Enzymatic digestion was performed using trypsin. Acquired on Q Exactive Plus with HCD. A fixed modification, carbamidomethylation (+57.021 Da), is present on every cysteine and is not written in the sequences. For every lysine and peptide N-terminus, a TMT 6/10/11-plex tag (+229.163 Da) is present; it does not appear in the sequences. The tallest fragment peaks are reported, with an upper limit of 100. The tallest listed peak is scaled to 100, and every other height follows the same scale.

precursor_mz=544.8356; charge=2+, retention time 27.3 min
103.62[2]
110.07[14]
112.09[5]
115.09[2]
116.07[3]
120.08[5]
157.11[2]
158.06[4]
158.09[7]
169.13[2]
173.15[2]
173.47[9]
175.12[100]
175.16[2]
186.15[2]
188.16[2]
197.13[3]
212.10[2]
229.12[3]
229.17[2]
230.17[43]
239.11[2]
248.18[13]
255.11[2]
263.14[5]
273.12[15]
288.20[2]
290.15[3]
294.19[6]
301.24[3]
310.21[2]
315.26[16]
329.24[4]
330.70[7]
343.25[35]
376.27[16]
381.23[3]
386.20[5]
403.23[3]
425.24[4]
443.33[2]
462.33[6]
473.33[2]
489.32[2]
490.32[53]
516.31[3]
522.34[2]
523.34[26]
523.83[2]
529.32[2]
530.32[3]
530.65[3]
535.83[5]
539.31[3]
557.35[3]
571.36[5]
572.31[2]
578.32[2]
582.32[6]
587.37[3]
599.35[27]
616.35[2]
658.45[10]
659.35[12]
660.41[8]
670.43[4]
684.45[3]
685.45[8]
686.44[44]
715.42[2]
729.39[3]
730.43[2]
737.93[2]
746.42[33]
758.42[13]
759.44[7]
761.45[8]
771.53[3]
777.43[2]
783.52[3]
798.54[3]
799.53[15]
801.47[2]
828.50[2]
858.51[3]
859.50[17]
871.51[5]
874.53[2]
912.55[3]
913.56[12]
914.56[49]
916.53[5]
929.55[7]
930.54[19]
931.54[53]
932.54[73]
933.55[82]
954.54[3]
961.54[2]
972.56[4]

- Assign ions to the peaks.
  175.12 = y1 | 290.15 = y2 | 403.23 = y3 | 599.35 = y5 | 746.42 = y6 | 343.25 = b1 | 490.32 = b2 | 587.37 = b3 | 686.44 = b4 | 799.53 = b5 | 914.56 = b6 | 157.11 = y1-H2O | 158.09 = y1-NH3 | 273.12 = y2-NH3 | 386.20 = y3-NH3 | 582.32 = y5-NH3 | 729.39 = y6-NH3 | 315.26 = a1 | 462.33 = a2 | 658.45 = a4 | 771.53 = a5 | 535.83 = p-H2O²⁺ | 169.13 = internal PV-CO | 197.13 = internal PV | 229.12 = internal ID | 310.21 = internal PVI | 425.24 = internal PVID | 112.09 = immonium R-NH3 | 120.08 = immonium F | 230.17 = intact tag

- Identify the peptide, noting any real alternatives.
  LFPVIDR
Match probability: 99%

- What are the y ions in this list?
  y1, y2, y3, y5 and y6.